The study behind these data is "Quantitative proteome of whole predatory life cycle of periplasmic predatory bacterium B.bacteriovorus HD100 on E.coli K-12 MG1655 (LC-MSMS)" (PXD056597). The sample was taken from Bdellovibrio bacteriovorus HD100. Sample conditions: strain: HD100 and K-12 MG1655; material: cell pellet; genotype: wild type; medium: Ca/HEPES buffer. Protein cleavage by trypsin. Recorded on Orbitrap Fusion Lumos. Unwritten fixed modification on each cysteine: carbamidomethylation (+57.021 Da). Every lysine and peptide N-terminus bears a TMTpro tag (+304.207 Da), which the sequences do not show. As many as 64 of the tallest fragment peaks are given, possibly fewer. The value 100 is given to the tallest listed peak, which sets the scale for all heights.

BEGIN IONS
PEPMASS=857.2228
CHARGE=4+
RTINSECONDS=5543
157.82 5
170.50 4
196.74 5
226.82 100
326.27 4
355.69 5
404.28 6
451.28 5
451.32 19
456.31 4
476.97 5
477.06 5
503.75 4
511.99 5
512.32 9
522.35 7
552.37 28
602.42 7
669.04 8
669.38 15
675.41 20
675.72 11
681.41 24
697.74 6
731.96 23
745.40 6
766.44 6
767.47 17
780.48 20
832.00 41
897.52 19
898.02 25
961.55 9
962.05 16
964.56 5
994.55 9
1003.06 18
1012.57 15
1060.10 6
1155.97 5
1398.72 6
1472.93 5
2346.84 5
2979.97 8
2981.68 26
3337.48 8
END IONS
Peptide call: VVVAKEDIAEMQTIYDTMVETK
Confidence: secure, 99%
Modified residues: only the fixed ones; Matched intensity: 53%; Backbone bonds with an ion: 13 of 21; Neutral mass: 3424.862 Da
Assignments: b1 = 404.28, y1 = 451.32, y2 = 552.37, b3 = 602.42, b7 2+ = 675.41, y3 = 681.41, b8 2+ = 731.96, b9 2+ = 767.47, y4 = 780.48, b10 2+ = 832.00, b11 2+ = 897.52, b11 2+ isotope = 898.02, b12 2+ = 961.55, b12 2+ isotope = 962.05, y6-H2O = 994.55, b13-H2O 2+ = 1003.06, y6 = 1012.57, b14-NH3 2+ = 1060.10